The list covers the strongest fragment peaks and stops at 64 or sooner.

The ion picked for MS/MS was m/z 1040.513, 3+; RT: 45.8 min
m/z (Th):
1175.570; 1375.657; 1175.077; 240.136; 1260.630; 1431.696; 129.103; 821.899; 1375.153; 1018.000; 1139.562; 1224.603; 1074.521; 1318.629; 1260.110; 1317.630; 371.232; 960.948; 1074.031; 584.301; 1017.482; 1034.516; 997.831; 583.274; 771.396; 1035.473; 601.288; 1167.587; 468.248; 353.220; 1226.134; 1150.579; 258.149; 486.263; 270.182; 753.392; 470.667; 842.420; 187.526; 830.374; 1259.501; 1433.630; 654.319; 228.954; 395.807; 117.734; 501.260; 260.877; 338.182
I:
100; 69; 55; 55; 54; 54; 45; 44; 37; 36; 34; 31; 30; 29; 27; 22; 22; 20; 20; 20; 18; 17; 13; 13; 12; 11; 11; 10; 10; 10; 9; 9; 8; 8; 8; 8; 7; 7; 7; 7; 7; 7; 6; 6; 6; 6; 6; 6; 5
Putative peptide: EKLDDAVAMIIYDNMMVPGINERYYR
Confidence in the match: near certain, 99%
PTMs: none | Matched intensity: 72% | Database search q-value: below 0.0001
Peak annotations: y2 = 338.182, y9 = 1167.587, y9(2+) = 584.301, y13(2+) = 821.899, y15(2+) = 960.948, y16(2+) = 1017.482, y17(2+) = 1074.031, y18(2+) = 1139.562, y19(2+) = 1175.077, y20(2+) = 1224.603, y21(2+) = 1260.110, y22(2+) = 1317.630, y23(2+) = 1375.153, y24(2+) = 1431.696, b2 = 258.149, b3 = 371.232, b4 = 486.263, b5 = 601.288, b7 = 771.396, b8 = 842.420, y9-NH3 = 1150.579, b2-H2O = 240.136, b3-H2O = 353.220, b4-H2O = 468.248, b5-H2O = 583.274, b6-H2O = 654.319, b7-H2O = 753.392, parent-H2O(3+) = 1034.516, y19(2+) iso1 = 1175.570, y23(2+) iso1 = 1375.657

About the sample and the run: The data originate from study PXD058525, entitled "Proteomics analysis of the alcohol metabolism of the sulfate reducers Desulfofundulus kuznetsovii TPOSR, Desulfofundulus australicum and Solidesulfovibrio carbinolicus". Sample conditions: material: cells; genotype: wild type; treatment: electron donor: ethanol; dose: 20 mM; medium: sulfate basal medium with cobalt and vitamin B12; time: mid-exponential phase. Proteolysis was carried out with trypsin. How were the spectra acquired? On Orbitrap Exploris 480, using HCD.